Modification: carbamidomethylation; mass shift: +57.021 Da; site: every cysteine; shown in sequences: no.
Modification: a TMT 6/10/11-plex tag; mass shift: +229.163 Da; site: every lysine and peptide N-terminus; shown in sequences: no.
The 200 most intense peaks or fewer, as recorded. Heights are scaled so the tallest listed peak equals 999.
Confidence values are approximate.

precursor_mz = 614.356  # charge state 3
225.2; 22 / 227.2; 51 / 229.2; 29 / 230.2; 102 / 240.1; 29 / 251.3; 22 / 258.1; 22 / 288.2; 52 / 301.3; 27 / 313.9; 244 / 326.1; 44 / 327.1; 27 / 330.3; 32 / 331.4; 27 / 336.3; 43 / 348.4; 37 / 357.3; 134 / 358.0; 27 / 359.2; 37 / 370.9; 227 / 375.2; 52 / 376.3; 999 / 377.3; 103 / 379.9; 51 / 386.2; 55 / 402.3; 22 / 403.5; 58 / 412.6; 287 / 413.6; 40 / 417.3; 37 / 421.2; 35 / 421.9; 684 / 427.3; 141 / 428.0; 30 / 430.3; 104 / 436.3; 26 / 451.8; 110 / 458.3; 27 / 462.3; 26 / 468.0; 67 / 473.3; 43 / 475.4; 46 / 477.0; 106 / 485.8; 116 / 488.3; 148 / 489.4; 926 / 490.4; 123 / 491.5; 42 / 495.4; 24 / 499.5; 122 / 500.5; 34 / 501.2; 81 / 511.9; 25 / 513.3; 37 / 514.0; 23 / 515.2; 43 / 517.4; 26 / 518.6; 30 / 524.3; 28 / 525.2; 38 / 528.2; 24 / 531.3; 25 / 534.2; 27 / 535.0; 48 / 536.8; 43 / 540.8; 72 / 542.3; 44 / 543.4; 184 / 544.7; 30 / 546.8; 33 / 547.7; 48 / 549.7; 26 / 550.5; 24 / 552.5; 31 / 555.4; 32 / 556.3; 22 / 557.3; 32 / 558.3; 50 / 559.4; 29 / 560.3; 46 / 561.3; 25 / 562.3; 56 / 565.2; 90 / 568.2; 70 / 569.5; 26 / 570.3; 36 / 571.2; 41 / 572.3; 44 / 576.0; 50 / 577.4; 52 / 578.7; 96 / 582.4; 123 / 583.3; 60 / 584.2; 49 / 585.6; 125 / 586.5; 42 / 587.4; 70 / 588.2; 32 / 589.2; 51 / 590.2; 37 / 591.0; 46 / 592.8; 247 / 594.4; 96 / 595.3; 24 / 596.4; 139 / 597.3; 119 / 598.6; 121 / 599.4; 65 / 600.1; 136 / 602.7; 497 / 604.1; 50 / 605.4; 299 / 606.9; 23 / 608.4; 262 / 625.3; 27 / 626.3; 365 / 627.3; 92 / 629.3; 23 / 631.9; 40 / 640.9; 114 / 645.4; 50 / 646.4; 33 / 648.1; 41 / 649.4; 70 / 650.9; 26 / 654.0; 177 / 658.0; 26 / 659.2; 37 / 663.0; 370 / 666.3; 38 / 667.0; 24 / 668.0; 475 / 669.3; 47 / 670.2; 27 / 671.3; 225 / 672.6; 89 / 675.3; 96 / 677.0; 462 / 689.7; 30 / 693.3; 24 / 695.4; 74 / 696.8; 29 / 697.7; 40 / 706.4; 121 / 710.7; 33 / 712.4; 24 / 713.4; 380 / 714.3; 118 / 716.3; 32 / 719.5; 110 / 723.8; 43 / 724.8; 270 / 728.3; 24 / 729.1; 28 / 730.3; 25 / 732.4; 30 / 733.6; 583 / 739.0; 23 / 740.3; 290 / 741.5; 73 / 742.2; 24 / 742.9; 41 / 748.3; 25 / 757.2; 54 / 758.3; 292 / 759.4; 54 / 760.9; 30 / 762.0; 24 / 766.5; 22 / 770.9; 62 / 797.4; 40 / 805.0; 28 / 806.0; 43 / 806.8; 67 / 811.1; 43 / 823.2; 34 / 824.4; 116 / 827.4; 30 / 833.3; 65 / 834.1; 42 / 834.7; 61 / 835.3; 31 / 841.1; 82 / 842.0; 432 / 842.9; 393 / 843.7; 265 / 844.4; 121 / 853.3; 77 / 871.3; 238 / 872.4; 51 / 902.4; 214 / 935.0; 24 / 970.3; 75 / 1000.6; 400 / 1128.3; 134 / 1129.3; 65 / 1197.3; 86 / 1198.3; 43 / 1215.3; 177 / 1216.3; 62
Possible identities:
* AELQSLEQSHLK | confident
Formula: C75[13C]8H139N19[15N]2O25; Calculated monoisotopic mass: 1840.0460 Da; Explained intensity: 38%; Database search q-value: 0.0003; Protein match: RB1-inducible coiled-coil protein 1 (RB1CC1, Q8TDY2); Position in protein: 978-989; Taxon: Homo sapiens
Peak labels:
376.3 y1
489.4 y2
626.3 y3
313.9 y3^2
713.4 y4
357.3 y4^2
485.8 y6^2
706.4 y10^2
430.3 b2
543.4 b3
671.3 b4
758.3 b5
871.3 b6
1000.6 b7
501.2 b7^2
565.2 b8^2
677.0 b10^2
733.6 b11^2
824.4 y5-NH3
740.3 b5-H2O
427.3 b6-H2O^2
668.0 b10-H2O^2
377.3 y1 13C
490.4 y2 13C
627.3 y3 13C
714.3 y4 13C
741.5 b5-H2O 13C
759.4 b5 13C
872.4 b6 13C

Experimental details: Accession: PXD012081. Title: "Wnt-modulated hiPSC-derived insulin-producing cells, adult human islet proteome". Sample organism: Homo sapiens. The sample: run type: fraction series; material: hiPSC-derived pancreatic endocrine cells and adult pancreatic islets (mixed in TMT pool); extract: basic pH reversed-phase peptide fraction. Protease: trypsin. Precursors were fragmented using CID; instrument: Orbitrap Fusion. Fragment masses are of low resolution, good to about 0.5 m/z.